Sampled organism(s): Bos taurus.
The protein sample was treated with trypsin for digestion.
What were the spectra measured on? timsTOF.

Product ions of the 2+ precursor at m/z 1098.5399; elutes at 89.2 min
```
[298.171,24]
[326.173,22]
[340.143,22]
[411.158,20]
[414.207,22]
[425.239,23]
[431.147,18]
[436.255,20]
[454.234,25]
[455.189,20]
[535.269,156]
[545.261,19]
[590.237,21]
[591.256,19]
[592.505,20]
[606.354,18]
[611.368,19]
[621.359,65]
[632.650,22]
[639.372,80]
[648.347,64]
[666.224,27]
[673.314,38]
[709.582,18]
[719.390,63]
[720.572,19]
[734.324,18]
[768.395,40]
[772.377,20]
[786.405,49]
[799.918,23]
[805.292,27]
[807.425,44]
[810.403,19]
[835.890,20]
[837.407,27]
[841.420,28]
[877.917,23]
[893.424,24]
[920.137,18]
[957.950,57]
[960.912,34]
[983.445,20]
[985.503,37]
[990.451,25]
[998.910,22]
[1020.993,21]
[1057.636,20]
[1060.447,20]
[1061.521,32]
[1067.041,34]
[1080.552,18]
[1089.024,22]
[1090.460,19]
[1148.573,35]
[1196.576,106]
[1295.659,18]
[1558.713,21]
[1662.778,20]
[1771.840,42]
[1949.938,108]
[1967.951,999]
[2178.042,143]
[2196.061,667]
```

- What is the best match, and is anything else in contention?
  DIPVTIM(+15.99)DVFDQSALSTEAK - 0.99

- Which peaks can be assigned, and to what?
  535.269 y(5), 648.347 y(6), 719.390 y(7), 1196.576 y(11), 1295.659 y(12), 835.890 y(15)++, 1771.840 y(16), 1967.951 y(18), 326.173 b(3), 425.239 b(4), 639.372 b(6), 786.405 b(7), 877.917 y(16)-NH3++, 1949.938 y(18)-H2O, 621.359 b(6)-H2O, 768.395 b(7)-H2O, 298.171 a(3), 2196.061 prec

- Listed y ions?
  y5, y6, y7, y11, y12, y15, y16 and y18.